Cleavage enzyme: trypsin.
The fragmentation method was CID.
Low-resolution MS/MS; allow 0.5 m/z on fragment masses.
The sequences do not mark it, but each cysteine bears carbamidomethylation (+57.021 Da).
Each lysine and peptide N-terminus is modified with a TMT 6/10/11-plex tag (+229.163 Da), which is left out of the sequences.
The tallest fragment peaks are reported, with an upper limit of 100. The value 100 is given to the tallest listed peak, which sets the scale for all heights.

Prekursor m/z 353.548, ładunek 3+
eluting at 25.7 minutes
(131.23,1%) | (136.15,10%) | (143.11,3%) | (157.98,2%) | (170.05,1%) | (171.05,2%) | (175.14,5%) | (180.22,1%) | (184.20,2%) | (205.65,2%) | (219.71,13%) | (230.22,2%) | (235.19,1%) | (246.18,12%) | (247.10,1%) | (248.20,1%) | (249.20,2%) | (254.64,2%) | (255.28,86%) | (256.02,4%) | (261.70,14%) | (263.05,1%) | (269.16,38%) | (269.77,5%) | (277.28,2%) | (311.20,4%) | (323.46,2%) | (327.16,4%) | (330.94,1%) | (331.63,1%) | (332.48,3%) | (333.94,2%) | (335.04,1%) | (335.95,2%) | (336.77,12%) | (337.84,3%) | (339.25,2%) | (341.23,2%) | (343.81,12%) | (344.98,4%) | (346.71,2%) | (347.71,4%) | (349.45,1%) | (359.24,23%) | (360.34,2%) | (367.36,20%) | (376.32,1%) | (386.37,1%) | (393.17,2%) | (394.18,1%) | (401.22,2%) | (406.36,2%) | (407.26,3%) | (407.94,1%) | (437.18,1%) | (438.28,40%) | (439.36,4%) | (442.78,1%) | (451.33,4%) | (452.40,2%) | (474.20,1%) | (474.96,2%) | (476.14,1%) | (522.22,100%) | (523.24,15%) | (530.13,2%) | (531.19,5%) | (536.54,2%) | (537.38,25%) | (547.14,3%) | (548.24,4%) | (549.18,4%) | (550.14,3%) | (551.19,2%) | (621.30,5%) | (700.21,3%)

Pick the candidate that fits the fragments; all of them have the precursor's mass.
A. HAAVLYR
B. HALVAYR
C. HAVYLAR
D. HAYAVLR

C: HAVYLAR. b and y ions matched: 14 for A, 13 for B, 18 for C and 11 for D.

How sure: very high
Matched peaks:
- 136.15: imm. Y
- 175.14: y1
- 219.71: b2^2
- 246.18: y2
- 261.70: y4^2
- 269.16: b3^2
- 311.20: y5^2
- 346.71: y6^2
- 359.24: y3
- 360.34: y3 isotope
- 367.36: b1
- 407.26: b5^2
- 438.28: b2
- 439.36: b2 isotope
- 522.22: y4
- 523.24: y4 isotope
- 537.38: b3
- 621.30: y5